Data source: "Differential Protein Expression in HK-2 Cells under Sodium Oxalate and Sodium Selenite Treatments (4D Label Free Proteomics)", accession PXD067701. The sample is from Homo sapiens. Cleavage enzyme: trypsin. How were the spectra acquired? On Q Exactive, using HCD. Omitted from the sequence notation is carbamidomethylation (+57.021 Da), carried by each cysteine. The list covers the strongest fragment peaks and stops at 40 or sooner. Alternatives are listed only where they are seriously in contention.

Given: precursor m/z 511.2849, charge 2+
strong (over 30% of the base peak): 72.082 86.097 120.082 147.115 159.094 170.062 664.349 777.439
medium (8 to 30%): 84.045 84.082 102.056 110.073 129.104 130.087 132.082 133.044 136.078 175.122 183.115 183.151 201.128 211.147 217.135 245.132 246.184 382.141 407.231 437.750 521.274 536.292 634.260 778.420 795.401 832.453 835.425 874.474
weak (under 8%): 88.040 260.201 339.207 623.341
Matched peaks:
ion	m/z
Q-NH3 immonium	84.045
L/I immonium	86.097
F immonium	120.082
Y immonium	136.078
y(1)	175.122
internal PL-CO	183.151
internal PL	211.147
a(2)	217.135
b(2)	245.132
internal PLQ	339.207
y(7)²⁺	437.750
y(4)	536.292
y(5)	664.349
y(6)	777.439
Proposed sequence: FPLQYTPR (secure)
PTMs: none; Molecular formula: C49H72N12O12; Error: +15.6 ppm; Backbone bonds with an ion: 5 of 7